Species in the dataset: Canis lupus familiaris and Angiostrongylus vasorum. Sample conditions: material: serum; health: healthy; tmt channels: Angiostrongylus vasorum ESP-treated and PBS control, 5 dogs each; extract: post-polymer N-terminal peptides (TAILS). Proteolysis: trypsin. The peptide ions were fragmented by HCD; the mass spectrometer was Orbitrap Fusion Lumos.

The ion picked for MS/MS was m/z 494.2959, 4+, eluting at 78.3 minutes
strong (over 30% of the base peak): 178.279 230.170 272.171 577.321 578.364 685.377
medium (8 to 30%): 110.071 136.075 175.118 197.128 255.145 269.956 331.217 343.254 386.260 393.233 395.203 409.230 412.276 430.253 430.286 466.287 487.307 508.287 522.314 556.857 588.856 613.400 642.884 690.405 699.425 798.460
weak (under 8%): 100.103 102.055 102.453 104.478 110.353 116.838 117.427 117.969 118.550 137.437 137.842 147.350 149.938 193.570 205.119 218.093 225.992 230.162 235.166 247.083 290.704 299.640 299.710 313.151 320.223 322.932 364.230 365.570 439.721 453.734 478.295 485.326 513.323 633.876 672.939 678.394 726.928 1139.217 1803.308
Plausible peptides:
#1 [TMT6plex]-ISM[Oxidation]LEK[TMT6plex]IYIHPR	firm
Modifications: a TMT 6/10/11-plex tag on the N-terminus, oxidation on M3 and a TMT 6/10/11-plex tag on K6; Chemical formula: C85[13C]8H154N20[15N]2O22S; Theoretical neutral mass: 1973.1538 Da; Residues the ladder does not order: none
Peak assignments: whole tag at 230.170, b3 at 577.321, y5 at 685.377, y7^2 at 578.364, y2 at 272.171, b6^2 at 588.856, y4 at 522.314, y3 at 409.230, b2 at 430.286, y8^2 at 642.884, b2-H2O at 412.276, y9^2 at 699.425, y1 at 175.118, y6 at 798.460, y2-NH3 at 255.145, internal EK[TMT6plex] at 487.307, b4 at 690.405, b1 at 343.254, Y immonium at 136.075, H immonium at 110.071, b8^2 at 726.928, y3^2 at 205.119, b3-CH4SO at 513.323, y8-H2O^2 at 633.876, prec-CH4SO^4 at 478.295, E immonium at 102.055